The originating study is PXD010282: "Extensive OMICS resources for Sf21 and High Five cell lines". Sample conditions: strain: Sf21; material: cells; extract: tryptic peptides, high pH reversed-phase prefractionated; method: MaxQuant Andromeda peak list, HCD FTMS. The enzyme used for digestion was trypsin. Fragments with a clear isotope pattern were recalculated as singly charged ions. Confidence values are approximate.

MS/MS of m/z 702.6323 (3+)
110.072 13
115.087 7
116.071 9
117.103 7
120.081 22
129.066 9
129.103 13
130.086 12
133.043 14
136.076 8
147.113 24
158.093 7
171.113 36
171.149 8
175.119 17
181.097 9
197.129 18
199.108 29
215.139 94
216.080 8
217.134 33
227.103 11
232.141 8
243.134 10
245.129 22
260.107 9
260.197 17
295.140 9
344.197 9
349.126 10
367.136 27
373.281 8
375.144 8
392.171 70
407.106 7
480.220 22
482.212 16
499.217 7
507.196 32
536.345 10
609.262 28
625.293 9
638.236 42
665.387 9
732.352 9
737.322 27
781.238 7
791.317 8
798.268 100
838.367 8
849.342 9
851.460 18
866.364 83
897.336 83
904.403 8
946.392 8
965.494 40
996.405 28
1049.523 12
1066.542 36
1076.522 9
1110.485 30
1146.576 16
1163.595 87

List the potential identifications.
NDHLEQEPFVVC[Carbamidomethyl]MDC[Carbamidomethyl]GR [0.99]

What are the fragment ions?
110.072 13 imm. H
115.087 7 ?
116.071 9 ?
117.103 7 ?
120.081 22 imm. F
129.066 9 ?
129.103 13 ?
130.086 12 ?
133.043 14 imm. C(cam)
136.076 8 ?
147.113 24 ?
158.093 7 y1-17
171.113 36 ?
171.149 8 ?
175.119 17 y1
181.097 9 ?
197.129 18 ?
199.108 29 int EP-28
215.139 94 int LE-28
216.080 8 ?
217.134 33 int PF-28
227.103 11 int EP
232.141 8 y2
243.134 10 int LE
245.129 22 int PF
260.107 9 int VC[Carbamidomethyl]
260.197 17 ?
295.140 9 ?
344.197 9 int PFV
349.126 10 b3-18
367.136 27 b3
373.281 8 ?
375.144 8 y3-17
392.171 70 y3
407.106 7 int C[Carbamidomethyl]MD
480.220 22 b4
482.212 16 b8(2+)
499.217 7 ?
507.196 32 y4
536.345 10 ?
609.262 28 b5
625.293 9 ?
638.236 42 y5
665.387 9 ?
732.352 9 ?
737.322 27 b6
781.238 7 y6-17
791.317 8 ?
798.268 100 y6
838.367 8 a7
849.342 9 b7-17
851.460 18 ?
866.364 83 b7
897.336 83 y7
904.403 8 ?
946.392 8 b8-17
965.494 40 ?
996.405 28 y8
1049.523 12 ?
1066.542 36 ?
1076.522 9 ?
1110.485 30 b9
1146.576 16 ?
1163.595 87 ?

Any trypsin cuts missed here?
There are none.